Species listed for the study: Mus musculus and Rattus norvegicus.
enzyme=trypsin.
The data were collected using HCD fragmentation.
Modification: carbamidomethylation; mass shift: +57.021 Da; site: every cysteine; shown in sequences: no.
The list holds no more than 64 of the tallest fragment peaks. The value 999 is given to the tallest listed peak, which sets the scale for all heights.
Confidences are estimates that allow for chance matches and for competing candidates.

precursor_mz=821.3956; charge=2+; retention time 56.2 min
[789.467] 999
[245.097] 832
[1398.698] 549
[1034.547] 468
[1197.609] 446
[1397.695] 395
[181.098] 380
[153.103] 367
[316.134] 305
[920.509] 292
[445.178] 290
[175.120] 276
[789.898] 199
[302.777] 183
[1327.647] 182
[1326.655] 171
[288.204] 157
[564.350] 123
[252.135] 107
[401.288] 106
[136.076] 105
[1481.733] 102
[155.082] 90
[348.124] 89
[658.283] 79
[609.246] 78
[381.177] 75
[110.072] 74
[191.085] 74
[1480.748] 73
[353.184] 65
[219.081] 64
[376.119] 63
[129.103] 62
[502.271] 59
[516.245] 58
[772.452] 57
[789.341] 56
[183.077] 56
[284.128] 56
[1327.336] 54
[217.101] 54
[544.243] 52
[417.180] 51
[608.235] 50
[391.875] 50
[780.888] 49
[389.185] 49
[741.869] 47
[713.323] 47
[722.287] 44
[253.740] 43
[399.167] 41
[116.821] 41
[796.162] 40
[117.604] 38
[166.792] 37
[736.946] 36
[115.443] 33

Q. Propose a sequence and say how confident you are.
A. PM[+15.9949]AEYNMPQYILR 0.90; alternatively P[+15.9949]MAEYNMPQYILR 0.05
The peaks do not settle the modification site.

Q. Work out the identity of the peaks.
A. 175.120 [y1 +R], 288.204 [y2 +L], 401.288 [y3 +I], 564.350 [y4 +Y], 789.467 [y6 +PQ], 920.509 [y7 +M], 1034.547 [y8 +N], 1197.609 [y9 +Y], 1326.655 [y10 +E], 1397.695 [y11 +A], 245.097 [b2 +PM[+15.9949]], 316.134 [b3 +A], 445.178 [b4 +E], 608.235 [b5 +Y], 722.287 [b6 +N], 181.098 [b2-CH4SO], 252.135 [b3-CH4SO], 381.177 [b4-CH4SO], 544.243 [b5-CH4SO], 658.283 [b6-CH4SO], 217.101 [a2], 417.180 [a4], 191.085 [int(M[+15.9949]A-CO)], 219.081 [int(M[+15.9949]A)], 348.124 [int(M[+15.9949]AE)], 389.185 [int(PQY)], 502.271 [int(PQYI)], 136.076 [Y immonium], 1327.647 [y10+i], 1398.698 [y11+i]

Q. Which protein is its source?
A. Receptor-type tyrosine-protein phosphatase S (Ptprs, B0V2N1, Mus musculus), residues 1768 to 1780 (shared; other genes: 10).

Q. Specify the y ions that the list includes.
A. y1, y2, y3, y4, y6, y7, y8, y9, y10 and y11.